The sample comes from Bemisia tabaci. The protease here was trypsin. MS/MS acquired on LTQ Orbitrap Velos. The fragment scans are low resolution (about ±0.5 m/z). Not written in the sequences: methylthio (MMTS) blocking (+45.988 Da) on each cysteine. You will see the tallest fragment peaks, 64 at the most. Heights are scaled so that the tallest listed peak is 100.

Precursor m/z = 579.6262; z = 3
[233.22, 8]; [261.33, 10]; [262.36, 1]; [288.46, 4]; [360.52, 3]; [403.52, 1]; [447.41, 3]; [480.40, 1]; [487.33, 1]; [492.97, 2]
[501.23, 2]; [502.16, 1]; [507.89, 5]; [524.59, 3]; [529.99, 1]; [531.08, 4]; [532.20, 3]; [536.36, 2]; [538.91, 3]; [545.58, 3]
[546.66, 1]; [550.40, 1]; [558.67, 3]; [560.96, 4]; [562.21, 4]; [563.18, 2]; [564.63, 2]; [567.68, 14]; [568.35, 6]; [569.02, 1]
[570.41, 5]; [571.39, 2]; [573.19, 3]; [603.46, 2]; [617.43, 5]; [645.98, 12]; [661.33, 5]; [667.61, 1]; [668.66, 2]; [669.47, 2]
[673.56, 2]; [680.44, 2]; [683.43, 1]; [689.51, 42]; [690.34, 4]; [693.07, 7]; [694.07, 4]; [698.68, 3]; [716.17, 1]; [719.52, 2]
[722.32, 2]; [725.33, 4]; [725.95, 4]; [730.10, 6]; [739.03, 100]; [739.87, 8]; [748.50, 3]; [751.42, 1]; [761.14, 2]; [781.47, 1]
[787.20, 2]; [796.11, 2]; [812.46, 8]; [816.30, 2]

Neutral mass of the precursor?
Result 1735.857 Da; calc: (m/z − 1.00728) × 3.

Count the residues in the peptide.
The peptide is 15 residues long.

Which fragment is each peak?
661.33,y5
560.96,y9^2
645.98,y11^2
689.51,y12^2
739.03,y13^2
812.46,y14^2
261.33,b2
447.41,b4
233.22,a2

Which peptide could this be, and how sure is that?
LFVSGLKDSEEEDLR (prob. 99%)

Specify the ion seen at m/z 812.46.
The signal at m/z 812.46 corresponds to y14^2, namely the last 14 residues (FVSGLKDSEEEDLR), charge 2+.

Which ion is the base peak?
For m/z 739.03, the assignment is y13^2: the last 13 residues (VSGLKDSEEEDLR), charge 2+.